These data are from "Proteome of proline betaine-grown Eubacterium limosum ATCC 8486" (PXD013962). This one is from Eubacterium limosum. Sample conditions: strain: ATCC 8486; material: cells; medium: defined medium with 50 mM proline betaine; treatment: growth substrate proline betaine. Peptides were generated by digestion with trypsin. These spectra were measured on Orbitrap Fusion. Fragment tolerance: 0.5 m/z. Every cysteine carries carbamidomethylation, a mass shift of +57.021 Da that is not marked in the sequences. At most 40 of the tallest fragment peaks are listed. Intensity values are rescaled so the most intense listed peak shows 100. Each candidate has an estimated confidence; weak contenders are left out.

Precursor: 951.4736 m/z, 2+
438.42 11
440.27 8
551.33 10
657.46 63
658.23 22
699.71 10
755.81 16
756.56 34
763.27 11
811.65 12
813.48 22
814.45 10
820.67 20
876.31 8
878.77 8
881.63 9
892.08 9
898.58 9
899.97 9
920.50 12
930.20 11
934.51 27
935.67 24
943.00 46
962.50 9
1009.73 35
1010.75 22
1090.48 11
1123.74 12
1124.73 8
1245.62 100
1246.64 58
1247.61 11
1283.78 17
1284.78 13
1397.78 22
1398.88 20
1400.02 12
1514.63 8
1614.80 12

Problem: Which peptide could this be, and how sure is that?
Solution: MMEINCNPVRPGLTAAK
Probability correct: 99%
Not ruled out: none close

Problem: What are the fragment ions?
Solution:
ion	m/z
y7	657.46
y8	813.48
y10	1009.73
y11	1123.74
y12	1283.78
y13	1397.78
y13++	699.71
y15++	820.67
b10	1245.62
y15-H2O++	811.65
b7-NH3	876.31
a8	962.50
y8 isotope	814.45
y10 isotope	1010.75
y11 isotope	1124.73
b10 isotope	1246.64
y12 isotope	1284.78
y13 isotope	1398.88